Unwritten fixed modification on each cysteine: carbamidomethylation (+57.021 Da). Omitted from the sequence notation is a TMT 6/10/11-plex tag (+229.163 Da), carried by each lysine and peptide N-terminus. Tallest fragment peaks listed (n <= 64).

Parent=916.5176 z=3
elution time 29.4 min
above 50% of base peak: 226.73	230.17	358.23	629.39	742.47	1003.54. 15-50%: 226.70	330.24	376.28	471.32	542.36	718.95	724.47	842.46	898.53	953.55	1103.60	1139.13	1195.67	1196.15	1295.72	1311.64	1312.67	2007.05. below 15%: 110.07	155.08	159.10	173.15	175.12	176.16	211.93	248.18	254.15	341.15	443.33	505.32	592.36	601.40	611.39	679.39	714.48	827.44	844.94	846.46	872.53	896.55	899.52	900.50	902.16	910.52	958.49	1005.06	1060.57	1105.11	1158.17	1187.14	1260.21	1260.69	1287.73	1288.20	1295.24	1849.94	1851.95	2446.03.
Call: QLASLPGVVSVRPEQDYSSEK, near certain
Modified residues: only the fixed ones
Calculated mass: 2746.4907 Da
Bonds covered: 13 of 20
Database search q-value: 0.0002
Species: Arabidopsis thaliana
Identified fragments: {"155.08": "int. PG", "230.17": "whole tag", "254.15": "int. PGV", "330.24": "a1", "358.23": "b1", "376.28": "y1", "443.33": "a2", "471.32": "b2", "505.32": "y2", "542.36": "b3", "592.36": "y3", "601.40": "a4", "611.39": "b4-18", "629.39": "b4", "679.39": "y4", "714.48": "a5", "718.95": "b12^2", "724.47": "b5-18", "742.47": "b5", "827.44": "y12^2", "842.46": "y5", "896.55": "b7", "910.52": "precursor-18^3", "953.55": "b16^2", "1003.54": "y16^2", "1103.60": "y18^2", "1139.13": "y19^2", "1187.14": "y20-17^2", "1195.67": "y20^2", "1311.64": "y9", "1851.95": "y14"}

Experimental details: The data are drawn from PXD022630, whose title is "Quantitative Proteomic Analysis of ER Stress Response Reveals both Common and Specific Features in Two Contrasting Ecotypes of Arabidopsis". Taxon: Arabidopsis thaliana. Sample conditions: material: whole seedlings. Protein digestion was performed with trypsin. Run on Q Exactive, fragmented with HCD.